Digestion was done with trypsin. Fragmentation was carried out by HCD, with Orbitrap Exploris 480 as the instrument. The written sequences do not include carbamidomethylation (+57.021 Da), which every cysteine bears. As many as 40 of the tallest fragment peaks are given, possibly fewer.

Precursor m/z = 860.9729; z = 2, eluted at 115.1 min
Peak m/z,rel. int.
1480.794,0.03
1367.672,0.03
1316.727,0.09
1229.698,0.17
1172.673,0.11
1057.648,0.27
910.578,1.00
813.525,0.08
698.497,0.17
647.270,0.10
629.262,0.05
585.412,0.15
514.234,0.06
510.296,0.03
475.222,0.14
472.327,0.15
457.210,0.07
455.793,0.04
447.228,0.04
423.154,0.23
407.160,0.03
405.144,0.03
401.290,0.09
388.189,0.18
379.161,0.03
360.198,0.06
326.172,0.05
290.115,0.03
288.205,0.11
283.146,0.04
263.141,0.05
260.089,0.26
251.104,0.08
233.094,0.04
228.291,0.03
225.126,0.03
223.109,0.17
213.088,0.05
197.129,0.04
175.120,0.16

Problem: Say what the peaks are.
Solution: y1 +R = 175.120, y2 +L = 288.205, y3 +L = 401.290, y4 +A = 472.327, y5 +L = 585.412, y6 +I = 698.497, y7 +D = 813.525, y8 +P = 910.578, y8^2 = 455.793, y9 +F = 1057.648, y10 +D = 1172.673, y11 +G = 1229.698, y12 +S = 1316.727, b2-NH3 = 225.126, b3-NH3 = 388.189, b4-NH3 = 475.222, b6-NH3 = 647.270, int PD = 213.088, int YS-CO = 223.109, int YS-H2O = 233.094, int YS = 251.104, int SGD = 260.089, int PDI = 326.172, int SGDF = 407.160, int YSGD = 423.154, int PDILA = 510.296

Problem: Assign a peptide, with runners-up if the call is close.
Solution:
1. QLYSGDFPDILALLR [99%]

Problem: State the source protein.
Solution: Apolipophorins (A0A8R2AHC4), residues 2713 to 2727 (not unique: other genes encoding it, 2).